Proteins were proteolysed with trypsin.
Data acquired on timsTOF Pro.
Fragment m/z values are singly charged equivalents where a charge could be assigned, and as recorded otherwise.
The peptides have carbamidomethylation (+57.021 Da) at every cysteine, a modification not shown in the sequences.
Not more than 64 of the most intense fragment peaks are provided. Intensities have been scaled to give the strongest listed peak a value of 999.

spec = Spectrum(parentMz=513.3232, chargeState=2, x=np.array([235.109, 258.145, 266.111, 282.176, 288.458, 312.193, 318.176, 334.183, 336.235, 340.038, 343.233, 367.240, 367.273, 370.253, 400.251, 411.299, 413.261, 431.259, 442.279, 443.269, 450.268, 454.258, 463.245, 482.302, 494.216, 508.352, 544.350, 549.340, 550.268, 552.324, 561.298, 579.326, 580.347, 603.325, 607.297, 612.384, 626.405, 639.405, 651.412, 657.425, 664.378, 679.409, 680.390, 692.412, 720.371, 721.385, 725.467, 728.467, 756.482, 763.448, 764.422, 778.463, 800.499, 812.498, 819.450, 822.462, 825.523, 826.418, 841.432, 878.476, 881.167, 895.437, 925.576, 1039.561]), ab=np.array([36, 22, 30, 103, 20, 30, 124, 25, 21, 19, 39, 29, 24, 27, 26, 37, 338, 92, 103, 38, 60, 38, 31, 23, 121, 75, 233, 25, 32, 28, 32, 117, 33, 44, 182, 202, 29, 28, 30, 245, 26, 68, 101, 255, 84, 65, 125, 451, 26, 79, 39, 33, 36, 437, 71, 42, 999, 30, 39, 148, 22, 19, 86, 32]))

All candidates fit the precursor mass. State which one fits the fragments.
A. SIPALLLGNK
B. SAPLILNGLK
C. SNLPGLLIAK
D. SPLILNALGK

A; SIPALLLGNK.

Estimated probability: 99%
Annotation: y(3)+ (318.18), y(4)+ (431.26), y(5)+ (544.35), y(6)+ (657.43), y(7)+ (728.47), y(8)+ (825.52), y(8)++ (413.26), b(5)+ (482.30), int. ALLL (411.30), int. PALLL (508.35)